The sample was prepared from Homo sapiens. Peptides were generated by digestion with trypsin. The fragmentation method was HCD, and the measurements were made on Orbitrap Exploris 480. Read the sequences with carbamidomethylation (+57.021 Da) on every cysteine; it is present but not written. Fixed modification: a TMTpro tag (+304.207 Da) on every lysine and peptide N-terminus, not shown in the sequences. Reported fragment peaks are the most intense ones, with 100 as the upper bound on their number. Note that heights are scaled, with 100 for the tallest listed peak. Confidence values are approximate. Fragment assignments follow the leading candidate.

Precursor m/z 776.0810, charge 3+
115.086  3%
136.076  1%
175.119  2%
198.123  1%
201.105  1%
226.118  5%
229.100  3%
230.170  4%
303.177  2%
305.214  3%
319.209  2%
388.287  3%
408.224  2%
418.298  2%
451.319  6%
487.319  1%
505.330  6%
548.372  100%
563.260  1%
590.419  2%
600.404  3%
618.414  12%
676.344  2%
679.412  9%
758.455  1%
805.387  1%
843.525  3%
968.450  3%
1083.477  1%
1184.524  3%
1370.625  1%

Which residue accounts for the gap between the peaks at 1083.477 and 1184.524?
Between the peaks lies a gap of 101.047, matching threonine (T), for which the residue mass is 101.048.

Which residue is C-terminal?
Arginine, R.

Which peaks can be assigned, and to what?
y1 175.119, y2 303.177, y4 563.260, y5 676.344, y6 805.387, y7 968.450, y8 1083.477, y9 1184.524, y11 1370.625, b1 418.298, b2 505.330, b3 618.414, b5 843.525, b2-H2O 487.319, b3-H2O 600.404, a3 590.419, imm(Y) 136.076, intact tag 305.214

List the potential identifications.
LSIPQLSVTDYEIMEQR [99%]

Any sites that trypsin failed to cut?
Count: 0.